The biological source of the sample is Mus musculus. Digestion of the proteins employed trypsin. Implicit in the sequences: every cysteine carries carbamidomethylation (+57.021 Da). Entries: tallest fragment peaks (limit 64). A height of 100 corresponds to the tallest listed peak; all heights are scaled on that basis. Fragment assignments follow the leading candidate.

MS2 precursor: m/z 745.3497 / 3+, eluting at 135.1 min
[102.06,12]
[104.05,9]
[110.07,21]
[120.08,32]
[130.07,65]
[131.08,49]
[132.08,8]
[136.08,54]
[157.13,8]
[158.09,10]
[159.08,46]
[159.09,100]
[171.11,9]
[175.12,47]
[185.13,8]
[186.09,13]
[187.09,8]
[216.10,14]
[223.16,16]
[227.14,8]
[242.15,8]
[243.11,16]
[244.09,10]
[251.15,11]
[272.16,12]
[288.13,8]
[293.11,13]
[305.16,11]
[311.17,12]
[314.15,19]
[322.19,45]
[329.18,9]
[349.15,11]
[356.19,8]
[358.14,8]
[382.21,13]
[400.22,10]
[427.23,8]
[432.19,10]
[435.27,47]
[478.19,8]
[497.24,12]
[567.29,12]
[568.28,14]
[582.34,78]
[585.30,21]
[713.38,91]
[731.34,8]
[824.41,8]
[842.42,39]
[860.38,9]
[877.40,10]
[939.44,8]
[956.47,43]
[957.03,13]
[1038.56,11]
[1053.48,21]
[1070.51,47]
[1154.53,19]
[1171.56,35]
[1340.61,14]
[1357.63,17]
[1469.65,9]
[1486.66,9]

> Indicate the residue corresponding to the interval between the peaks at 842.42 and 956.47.
The interval measures 114.05 and matches asparagine (N), residue mass 114.04.

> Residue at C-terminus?
Residue: arginine (R).

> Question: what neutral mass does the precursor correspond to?
With 1.00728 as the proton mass, (m/z − 1.00728) × 3 = 2233.027 Da.

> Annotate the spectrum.
imm(E) (102.06), imm(M) (104.05), imm(F) (120.08), a2 (131.08), imm(Y) (136.08), int(AL-CO) (157.13), y1-NH3 (158.09), b2 (159.08), imm(W) (159.09), int(LG) (171.11), y1 (175.12), int(AL) (185.13), int(AN) (186.09), int(TN) (216.10), int(ALG) (242.15), int(GAN) (243.11), int(NE) (244.09), b3 (272.16), int(WT) (288.13), int(YE) (293.11), y2-NH3 (305.16), b4-H2O (311.17), int(GANA) (314.15), y2 (322.19), b4 (329.18), int(NAY) (349.15), int(LGAN) (356.19), int(NNE) (358.14), b5-H2O (382.21), b5 (400.22), y3 (435.27), int(NAYE) (478.19), b6-NH3 (497.24), b7-H2O (567.29), b7-NH3 (568.28), y4 (582.34), b7 (585.30), y5 (713.38), b8-NH3 (731.34), y6-H2O (824.41), y6 (842.42), b9-NH3 (860.38), b9 (877.40), y7-NH3 (939.44), y7 (956.47), y8-NH3 (1053.48), y8 (1070.51), y9-NH3 (1154.53), y9 (1171.56), y10-NH3 (1340.61), y10 (1357.63), y11-NH3 (1469.65)

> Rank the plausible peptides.
SALGANAYEWTNNEMFLFR (99%)

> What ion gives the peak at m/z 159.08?
At m/z 159.08: b2, corresponding to the first 2 residues (SA), charge 1+.

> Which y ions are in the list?
y1, y2, y3, y4, y5, y6, y7, y8, y9 and y10.